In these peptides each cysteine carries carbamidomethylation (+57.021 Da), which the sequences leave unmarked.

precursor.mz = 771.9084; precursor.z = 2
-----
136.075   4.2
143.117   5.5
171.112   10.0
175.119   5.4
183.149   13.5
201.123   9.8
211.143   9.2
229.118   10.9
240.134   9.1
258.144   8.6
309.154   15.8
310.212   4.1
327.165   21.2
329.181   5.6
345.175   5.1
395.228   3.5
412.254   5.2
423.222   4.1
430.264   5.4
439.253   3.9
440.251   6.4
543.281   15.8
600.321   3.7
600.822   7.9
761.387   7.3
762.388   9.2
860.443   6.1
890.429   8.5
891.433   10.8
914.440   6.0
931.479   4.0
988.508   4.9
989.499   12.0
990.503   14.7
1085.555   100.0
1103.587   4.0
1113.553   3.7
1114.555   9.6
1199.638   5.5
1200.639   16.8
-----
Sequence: GLSSIPGAGAEILSDR
Certainty: 99%
Next best: none
Calculated mass: 1541.8049 Da | Backbone bonds with an ion: 8 of 15 | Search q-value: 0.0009 | Measured neutral mass: 1541.802 Da | Residues whose order the peaks leave open: G1-L2, G9-D15
Annotation: a2 = 143.117 | b2 = 171.112 | y1 = 175.119 | int. IP-CO = 183.149 | int. LS = 201.123 | int. IP = 211.143 | b3-H2O = 240.134 | b3 = 258.144 | b4-H2O = 327.165 | b4 = 345.175 | b5-H2O = 440.251 | y11++ = 543.281 | y8 = 860.443 | y9 = 931.479 | y10 = 988.508 | y11 = 1085.555
Further peaks fit a co-eluting peptide: DLLPIVEGSNVQTR (2+), giving b2 = 229.118 | b4 = 439.253 | y7 = 761.387 | y8 = 890.429 | y9 = 989.499 | y11 = 1199.638

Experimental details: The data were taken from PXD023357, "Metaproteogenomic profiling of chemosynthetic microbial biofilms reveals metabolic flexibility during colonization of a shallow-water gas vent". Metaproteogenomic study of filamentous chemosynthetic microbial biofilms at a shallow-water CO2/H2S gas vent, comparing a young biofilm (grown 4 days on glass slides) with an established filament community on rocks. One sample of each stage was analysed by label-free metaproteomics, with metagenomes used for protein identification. Recorded for this sample: organism: microbial mat metagenome (Epsilon- and Gammaproteobacteria); material: filamentous microbial biofilm; setting: shallow-water marine gas vent, about 3 m depth; extract: total protein, Laemmli buffer and urea, in-gel trypsin digest; method: label-free nanoLC-MS/MS, C18, Q Exactive HF, data-dependent acquisition. Digestion protease: trypsin.